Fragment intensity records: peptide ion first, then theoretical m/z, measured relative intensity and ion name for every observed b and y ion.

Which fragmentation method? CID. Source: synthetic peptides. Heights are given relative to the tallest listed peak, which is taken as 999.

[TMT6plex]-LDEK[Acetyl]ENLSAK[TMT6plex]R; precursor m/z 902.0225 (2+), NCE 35
343.2543 80 b1
458.2812 509 b2
459.2901 90 y6 2+
500.7611 10 b6 2+
523.8114 20 y7 2+
532.3768 50 y2
557.3031 20 b7 2+
587.3238 200 b3
600.8191 30 b8 2+
603.4139 90 y3
608.8642 180 y8 2+
673.3855 999 y9 2+
690.4460 180 y4
730.8990 130 y10 2+
757.4293 180 b4
803.5300 150 y5
814.9666 340 b10 2+
886.4719 420 b5
917.5730 310 y6
1000.5148 230 b6
1046.6156 150 y7
1113.5989 160 b7
1200.6310 80 b8
1216.7211 260 y8
1271.6681 40 b9
1345.7637 400 y9
1460.7906 180 y10
1628.9259 190 b10

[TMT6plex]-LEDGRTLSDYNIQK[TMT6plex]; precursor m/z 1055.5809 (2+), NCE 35
376.2757 154 y1
472.2969 58 b2
504.3343 77 y2
587.3238 250 b3
608.8222 19 b9 2+
617.4184 58 y3
644.3453 19 b4
690.3538 19 b10 2+
731.4613 77 y4
747.3753 58 b11 2+
762.4226 845 y11 2+
800.4464 58 b5
803.9174 38 b12 2+
819.9361 96 y12 2+
867.9467 96 b13 2+
884.4574 96 y13 2+
894.5247 999 y5
901.4941 58 b6
1009.5516 154 y6
1014.5781 307 b7
1096.5836 58 y7
1101.6101 38 b8
1209.6677 38 y8
1216.6371 634 b9
1310.7153 77 y9
1379.7004 19 b10
1493.7434 58 b11
1523.8379 173 y11
1606.8274 58 b12
1638.8649 19 y12
1734.8860 135 b13

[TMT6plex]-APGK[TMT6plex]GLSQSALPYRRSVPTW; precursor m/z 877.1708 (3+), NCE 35
301.2073 81 b1
306.1448 12 y2
403.1976 46 y3
406.7733 12 b4 2+
491.8261 35 b6 2+
535.3422 12 b7 2+
581.3118 23 y9 2+
599.3714 58 b8 2+
637.8538 23 y10 2+
642.8875 81 b9 2+
673.3724 35 y11 2+
678.4060 186 b10 2+
716.8884 23 y12 2+
734.9481 267 b11 2+
745.3992 35 y6
780.9177 35 y13 2+
783.4744 23 b12 2+
812.5394 35 b4
824.4337 23 y14 2+
865.0061 128 b13 2+
901.5002 12 y7
909.4865 23 y16 2+
943.0566 81 b14 2+
982.6450 12 b6
1021.1072 23 b15 2+
1064.5636 23 y8
1069.6770 12 b7
1088.1155 58 y17 2+
1114.1573 35 b17 2+
1116.6262 46 y18 2+
1161.6163 35 y9
1162.6838 12 b18 2+
1165.1526 999 y19 2+
1197.7356 12 b8
1213.2076 12 b19 2+
1355.8047 23 b10
1468.8888 35 b11

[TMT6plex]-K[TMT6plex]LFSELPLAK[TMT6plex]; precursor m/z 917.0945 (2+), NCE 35
376.2757 340 y1
385.7705 10 y5 2+
447.3128 240 y2
532.3312 80 b5 2+
560.3969 70 y3
587.4281 460 b1
588.8733 180 b6 2+
637.3997 80 b7 2+
657.4497 999 y4
693.9417 90 b8 2+
700.5121 230 b2
729.4603 70 b9 2+
770.5338 410 y5
847.5806 260 b3
899.5764 360 y6
934.6126 90 b4
986.6083 260 y7
1063.6552 659 b5
1133.6768 290 y8
1176.7393 719 b6
1246.7609 330 y9
1273.7920 30 b7
1386.8761 200 b8
1457.9132 250 b9

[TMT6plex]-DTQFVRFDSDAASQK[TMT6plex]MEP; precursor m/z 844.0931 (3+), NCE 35
345.1971 86 b1
488.7743 57 b6 2+
574.3034 57 b3
619.8220 656 b8 2+
663.3380 86 b9 2+
704.3348 57 y11 2+
720.8515 999 b10 2+
721.3718 970 b4
733.4116 86 y4
756.3701 143 b11 2+
777.8690 86 y12 2+
791.8886 171 b12 2+
820.4402 114 b5
835.4046 29 b13 2+
861.4702 29 y5
899.4339 57 b14 2+
905.4538 29 y14 2+
948.5022 114 y6
976.5413 86 b6
978.9880 29 y15 2+
1019.5393 57 y7
1090.5764 514 y8
1093.5411 200 y17 2+
1143.5831 29 b16 2+
1208.1044 29 b17 2+
1238.6367 29 b8
1292.6354 171 y10
1440.6957 57 b10

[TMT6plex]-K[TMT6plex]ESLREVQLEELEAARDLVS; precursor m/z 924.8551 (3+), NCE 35
358.7390 59 b2 2+
402.2550 29 b3 2+
430.7273 29 y8 2+
458.7970 59 b4 2+
536.8476 118 b5 2+
551.7906 29 y10 2+
587.4281 352 b1
589.3304 88 y5
601.3689 294 b6 2+
650.9031 176 b7 2+
660.3675 147 y6
672.8539 59 y12 2+
714.9324 264 b8 2+
716.4707 529 b2
731.4046 500 y7
736.8832 59 y13 2+
771.4744 676 b9 2+
786.4174 323 y14 2+
803.5027 147 b3
835.9957 999 b10 2+
850.9387 176 y15 2+
860.4472 235 y8
900.5170 970 b11 2+
916.5868 88 b4
957.0590 176 b12 2+
973.5313 323 y9
985.5313 88 y17 2+
1021.5803 999 b13 2+
1029.0472 235 y18 2+
1057.0989 176 b14 2+
1072.6879 59 b5
1092.6174 235 b15 2+
1093.5686 352 y19 2+
1102.5739 352 y10
1170.6680 29 b16 2+
1201.7305 29 b6
1228.1815 59 b17 2+
1231.6165 206 y11
1284.7235 206 b18 2+
1300.7990 294 b7
1334.2577 29 b19 2+
1344.7006 118 y12
1472.7592 59 y13
1571.8275 59 y14
1700.8701 29 y15

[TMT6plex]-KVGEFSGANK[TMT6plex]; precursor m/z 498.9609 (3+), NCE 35
188.6415 10 y1 2+
229.1704 20 b2 2+
245.6630 40 y2 2+
257.6812 10 b3 2+
281.1815 30 y3 2+
309.6923 80 y4 2+
322.2025 40 b4 2+
353.2083 230 y5 2+
358.2652 30 b1
376.2757 470 y1
395.7367 180 b5 2+
426.7425 140 y6 2+
439.2527 460 b6 2+
457.3336 110 b2
467.7634 629 b7 2+
490.3187 999 y2
491.2638 200 y7 2+
503.2820 80 b8 2+
514.3550 50 b3
519.7745 30 y8 2+
560.3034 490 b9 2+
561.3558 380 y3
569.3087 30 y9 2+
618.3773 420 y4
643.3976 170 b4
705.4092 100 y5
790.4661 150 b5
877.4981 40 b6